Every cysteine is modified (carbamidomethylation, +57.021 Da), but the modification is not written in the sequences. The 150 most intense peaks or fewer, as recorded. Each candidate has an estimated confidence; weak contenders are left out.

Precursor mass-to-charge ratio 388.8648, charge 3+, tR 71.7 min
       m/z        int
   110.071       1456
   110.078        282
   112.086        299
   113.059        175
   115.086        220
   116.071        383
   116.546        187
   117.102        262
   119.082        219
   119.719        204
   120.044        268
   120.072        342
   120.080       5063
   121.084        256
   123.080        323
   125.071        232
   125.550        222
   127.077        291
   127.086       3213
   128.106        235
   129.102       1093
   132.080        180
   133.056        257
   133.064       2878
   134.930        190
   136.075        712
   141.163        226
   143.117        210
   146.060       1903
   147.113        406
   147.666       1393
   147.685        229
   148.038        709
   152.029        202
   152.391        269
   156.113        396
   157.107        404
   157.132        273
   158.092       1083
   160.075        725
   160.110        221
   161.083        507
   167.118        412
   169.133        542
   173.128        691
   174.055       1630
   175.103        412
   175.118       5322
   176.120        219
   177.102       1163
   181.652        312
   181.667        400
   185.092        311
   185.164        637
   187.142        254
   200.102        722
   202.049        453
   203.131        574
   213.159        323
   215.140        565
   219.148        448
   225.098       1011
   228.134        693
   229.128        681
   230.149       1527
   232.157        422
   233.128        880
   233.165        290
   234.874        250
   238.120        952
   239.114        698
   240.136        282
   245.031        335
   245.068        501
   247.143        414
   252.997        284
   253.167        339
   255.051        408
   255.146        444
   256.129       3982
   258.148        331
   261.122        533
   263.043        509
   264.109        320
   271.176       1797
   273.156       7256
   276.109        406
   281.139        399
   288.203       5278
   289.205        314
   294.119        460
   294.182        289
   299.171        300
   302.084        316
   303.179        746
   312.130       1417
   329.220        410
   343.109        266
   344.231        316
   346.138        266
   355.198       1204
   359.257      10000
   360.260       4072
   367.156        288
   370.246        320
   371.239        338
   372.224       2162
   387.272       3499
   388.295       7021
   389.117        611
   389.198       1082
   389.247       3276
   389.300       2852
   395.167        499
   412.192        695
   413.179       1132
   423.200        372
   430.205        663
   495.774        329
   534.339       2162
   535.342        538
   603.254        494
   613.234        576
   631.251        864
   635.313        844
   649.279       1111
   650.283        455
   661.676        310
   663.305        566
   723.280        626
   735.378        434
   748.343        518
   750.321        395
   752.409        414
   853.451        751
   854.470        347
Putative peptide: SSHTW[Dioxidation]FVLR 0.90
Matched intensity: 24% | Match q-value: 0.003 | Source protein: Putative thiosulfate sulfurtransferase (cysA1, P9WHF9) | Taxon: Mycobacterium tuberculosis | Neutral mass: 1163.573 Da
What each peak is:
* 175.118 = y1
* 288.203 = y2
* 534.339 = y4
* 752.409 = y5
* 853.451 = y6
* 312.130 = b3
* 413.179 = b4
* 631.251 = b5
* 157.107 = y1-H2O
* 158.092 = y1-NH3
* 271.176 = y2-NH3
* 370.246 = y3-NH3
* 735.378 = y5-NH3
* 294.119 = b3-H2O
* 395.167 = b4-H2O
* 613.234 = b5-H2O
* 603.254 = a5
* 110.071 = Imm-H
* 112.086 = Imm-R-NH3
* 120.080 = Imm-F
* 121.084 = Imm-F isotope
* 176.120 = y1 isotope
* 289.205 = y2 isotope
* 535.342 = y4 isotope

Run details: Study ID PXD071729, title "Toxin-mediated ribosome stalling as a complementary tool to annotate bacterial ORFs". organism=Mycobacterium tuberculosis H37Rv. Digestion: trypsin. Instrument | Orbitrap Eclipse.